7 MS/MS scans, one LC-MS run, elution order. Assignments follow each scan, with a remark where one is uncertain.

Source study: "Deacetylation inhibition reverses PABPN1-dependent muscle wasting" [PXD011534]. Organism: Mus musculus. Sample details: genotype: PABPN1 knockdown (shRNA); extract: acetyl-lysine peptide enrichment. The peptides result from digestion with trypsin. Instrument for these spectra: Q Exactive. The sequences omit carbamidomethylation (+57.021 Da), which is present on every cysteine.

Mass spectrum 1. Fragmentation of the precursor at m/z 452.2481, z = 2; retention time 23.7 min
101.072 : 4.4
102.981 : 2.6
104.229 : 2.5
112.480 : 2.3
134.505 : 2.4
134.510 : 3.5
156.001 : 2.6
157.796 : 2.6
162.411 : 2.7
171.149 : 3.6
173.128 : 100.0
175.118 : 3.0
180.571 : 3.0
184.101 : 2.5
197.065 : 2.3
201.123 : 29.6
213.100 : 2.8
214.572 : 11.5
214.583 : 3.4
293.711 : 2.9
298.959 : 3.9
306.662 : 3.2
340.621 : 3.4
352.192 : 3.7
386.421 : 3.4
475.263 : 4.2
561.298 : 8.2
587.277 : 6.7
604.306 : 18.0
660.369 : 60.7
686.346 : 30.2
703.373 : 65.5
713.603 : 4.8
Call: TVVEEK(carb)R [probable]
Bonds covered: 4 of 6
Fragment assignments: [(173.128, "a2"), (175.118, "y1"), (201.123, "b2"), (352.192, "y5(2+)"), (475.263, "y3"), (587.277, "y4-NH3"), (604.306, "y4"), (686.346, "y5-NH3"), (703.373, "y5")]

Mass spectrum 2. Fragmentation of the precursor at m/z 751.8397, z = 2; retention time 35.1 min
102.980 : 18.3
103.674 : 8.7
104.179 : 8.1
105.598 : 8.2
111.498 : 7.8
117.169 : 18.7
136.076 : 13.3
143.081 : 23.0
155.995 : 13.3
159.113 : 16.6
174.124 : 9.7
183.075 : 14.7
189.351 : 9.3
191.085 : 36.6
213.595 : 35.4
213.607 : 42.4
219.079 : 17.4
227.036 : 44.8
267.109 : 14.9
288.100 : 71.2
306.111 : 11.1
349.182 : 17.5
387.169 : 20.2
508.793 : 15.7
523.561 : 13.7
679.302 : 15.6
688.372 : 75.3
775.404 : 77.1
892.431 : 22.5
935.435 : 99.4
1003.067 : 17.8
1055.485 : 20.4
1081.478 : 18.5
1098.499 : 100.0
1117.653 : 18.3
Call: SMSVYCSPAK(carb)SSR [probable]
Bonds covered: 7 of 12
Fragment assignments: [(136.076, "immonium Y"), (191.085, "a2"), (219.079, "b2"), (288.100, "b3-H2O"), (306.111, "b3"), (349.182, "y3"), (387.169, "b4-H2O"), (688.372, "y6"), (775.404, "y7"), (935.435, "y8"), (1081.478, "y9-NH3"), (1098.499, "y9")]

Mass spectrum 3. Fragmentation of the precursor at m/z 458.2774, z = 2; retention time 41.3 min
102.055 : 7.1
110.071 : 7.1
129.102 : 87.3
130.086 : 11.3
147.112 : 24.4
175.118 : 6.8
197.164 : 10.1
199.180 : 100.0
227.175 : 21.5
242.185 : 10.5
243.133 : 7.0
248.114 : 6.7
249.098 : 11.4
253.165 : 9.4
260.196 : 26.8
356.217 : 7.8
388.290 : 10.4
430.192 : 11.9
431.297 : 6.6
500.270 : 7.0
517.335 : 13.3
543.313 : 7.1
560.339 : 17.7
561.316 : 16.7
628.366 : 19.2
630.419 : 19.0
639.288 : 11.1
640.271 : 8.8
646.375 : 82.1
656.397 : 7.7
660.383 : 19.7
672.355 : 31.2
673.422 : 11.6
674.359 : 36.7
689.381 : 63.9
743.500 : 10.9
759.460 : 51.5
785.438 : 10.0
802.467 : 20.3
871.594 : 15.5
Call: LLEEK(carb)LK [probable]
Bonds covered: 6 of 6
Fragment assignments: [(102.055, "immonium E"), (129.102, "y1-H2O"), (130.086, "y1-NH3"), (147.112, "y1"), (199.180, "a2"), (227.175, "b2"), (242.185, "y2-H2O"), (243.133, "int. LE"), (260.196, "y2"), (356.217, "b3"), (430.192, "int. EEK(carb)"), (431.297, "y3"), (543.313, "y4-NH3"), (560.339, "y4"), (672.355, "y5-NH3"), (689.381, "y5"), (785.438, "y6-NH3"), (802.467, "y6")]

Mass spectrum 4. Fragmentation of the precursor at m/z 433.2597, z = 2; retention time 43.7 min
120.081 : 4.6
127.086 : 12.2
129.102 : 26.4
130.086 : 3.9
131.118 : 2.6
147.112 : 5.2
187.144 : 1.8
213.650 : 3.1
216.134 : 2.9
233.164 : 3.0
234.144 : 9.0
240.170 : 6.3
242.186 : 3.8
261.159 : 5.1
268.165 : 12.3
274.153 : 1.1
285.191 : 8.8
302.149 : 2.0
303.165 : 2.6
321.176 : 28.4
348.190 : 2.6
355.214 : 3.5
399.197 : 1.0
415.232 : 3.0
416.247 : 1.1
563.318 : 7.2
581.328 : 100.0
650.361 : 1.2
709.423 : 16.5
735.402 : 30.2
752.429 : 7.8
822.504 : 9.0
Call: LK(ac)FLSSK with an M+1 precursor [likely]; (ac)-LKFLSSK with an M+1 precursor [unlikely]
Fragment assignments (first sequence): [(120.081, "immonium F"), (129.102, "y1-H2O"), (130.086, "y1-NH3"), (147.112, "y1"), (216.134, "y2-H2O"), (233.164, "int. FL-CO"), (234.144, "y2"), (261.159, "int. FL"), (303.165, "y3-H2O"), (321.176, "y3"), (348.190, "int. FLS"), (416.247, "y4-H2O"), (563.318, "y5-H2O"), (581.328, "y5")]

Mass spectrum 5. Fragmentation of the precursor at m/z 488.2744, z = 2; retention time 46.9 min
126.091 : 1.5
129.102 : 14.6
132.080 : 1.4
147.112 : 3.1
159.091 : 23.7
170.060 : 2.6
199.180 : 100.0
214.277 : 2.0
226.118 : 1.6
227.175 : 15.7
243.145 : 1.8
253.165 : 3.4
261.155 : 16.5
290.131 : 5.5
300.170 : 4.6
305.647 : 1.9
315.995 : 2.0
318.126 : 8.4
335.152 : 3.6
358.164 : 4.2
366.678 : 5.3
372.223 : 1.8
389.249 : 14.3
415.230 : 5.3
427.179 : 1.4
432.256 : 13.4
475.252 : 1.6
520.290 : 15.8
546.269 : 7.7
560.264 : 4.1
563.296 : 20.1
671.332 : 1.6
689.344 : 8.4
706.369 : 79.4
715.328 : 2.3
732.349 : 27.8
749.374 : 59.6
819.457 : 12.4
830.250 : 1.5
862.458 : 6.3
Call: IIWMK(carb)NK [probable]
Bonds covered: 6 of 6
Fragment assignments: [(129.102, "y1-H2O"), (147.112, "y1"), (159.091, "immonium W"), (199.180, "a2"), (227.175, "b2"), (243.145, "y2-H2O"), (261.155, "y2"), (290.131, "int. WM-CO"), (300.170, "int. IW"), (318.126, "int. WM"), (366.678, "y5-NH3(2+)"), (432.256, "y3"), (546.269, "y4-NH3"), (563.296, "y4"), (732.349, "y5-NH3"), (749.374, "y5"), (862.458, "y6")]

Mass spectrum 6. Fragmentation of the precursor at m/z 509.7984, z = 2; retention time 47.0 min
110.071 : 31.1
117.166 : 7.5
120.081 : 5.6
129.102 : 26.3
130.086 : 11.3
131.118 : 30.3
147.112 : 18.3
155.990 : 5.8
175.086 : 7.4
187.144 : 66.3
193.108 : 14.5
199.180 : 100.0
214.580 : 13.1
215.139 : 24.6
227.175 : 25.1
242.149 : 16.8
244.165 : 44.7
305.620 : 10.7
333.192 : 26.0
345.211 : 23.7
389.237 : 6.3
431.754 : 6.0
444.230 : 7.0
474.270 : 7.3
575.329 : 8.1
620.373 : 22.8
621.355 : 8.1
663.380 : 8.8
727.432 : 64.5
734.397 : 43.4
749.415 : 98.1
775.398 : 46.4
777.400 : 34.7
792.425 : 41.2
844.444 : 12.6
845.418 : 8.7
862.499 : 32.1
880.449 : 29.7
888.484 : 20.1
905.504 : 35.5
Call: ILEK(carb)FTPK [probable]
Bonds covered: 6 of 7
Fragment assignments: [(120.081, "immonium F"), (129.102, "y1-H2O"), (130.086, "y1-NH3"), (147.112, "y1"), (199.180, "a2"), (227.175, "b2"), (244.165, "y2"), (345.211, "y3"), (474.270, "y4-H2O"), (663.380, "y5"), (775.398, "y6-NH3"), (792.425, "y6"), (888.484, "y7-NH3"), (905.504, "y7")]

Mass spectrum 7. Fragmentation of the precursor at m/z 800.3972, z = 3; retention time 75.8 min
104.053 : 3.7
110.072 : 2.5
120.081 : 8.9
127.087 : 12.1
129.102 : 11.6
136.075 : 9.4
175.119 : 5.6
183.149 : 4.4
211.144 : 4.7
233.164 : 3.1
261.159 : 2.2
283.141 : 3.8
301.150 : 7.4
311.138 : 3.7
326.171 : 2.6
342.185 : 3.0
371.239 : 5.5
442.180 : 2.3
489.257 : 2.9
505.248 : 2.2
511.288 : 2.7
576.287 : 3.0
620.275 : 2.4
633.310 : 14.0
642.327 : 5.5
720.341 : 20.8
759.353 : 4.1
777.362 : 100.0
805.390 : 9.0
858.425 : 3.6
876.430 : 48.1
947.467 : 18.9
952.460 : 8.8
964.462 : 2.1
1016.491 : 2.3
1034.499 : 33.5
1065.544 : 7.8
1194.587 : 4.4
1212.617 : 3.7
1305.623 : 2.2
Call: GKDPLMYFIEK(ac)SAVGSGSWQR with an M+1 precursor [confident]
Bonds covered: 16 of 20
Fragment assignments: [(104.053, "immonium M"), (120.081, "immonium F"), (136.075, "immonium Y"), (175.119, "y1"), (183.149, "int. PL-CO"), (211.144, "int. PL"), (233.164, "int. FI-CO"), (261.159, "int. FI"), (283.141, "b3-H2O"), (301.150, "b3"), (311.138, "int. YF"), (326.171, "int. DPL"), (342.185, "int. PLM"), (442.180, "int. MYF"), (489.257, "y3"), (505.248, "int. PLMY"), (511.288, "b5"), (576.287, "y4"), (633.310, "y5"), (642.327, "b6"), (720.341, "y6"), (759.353, "y7-H2O"), (777.362, "y7"), (805.390, "b7"), (858.425, "y8-H2O"), (876.430, "y8"), (947.467, "y9"), (952.460, "b8"), (1016.491, "y10-H2O"), (1034.499, "y10"), (1065.544, "b9"), (1194.587, "b10")]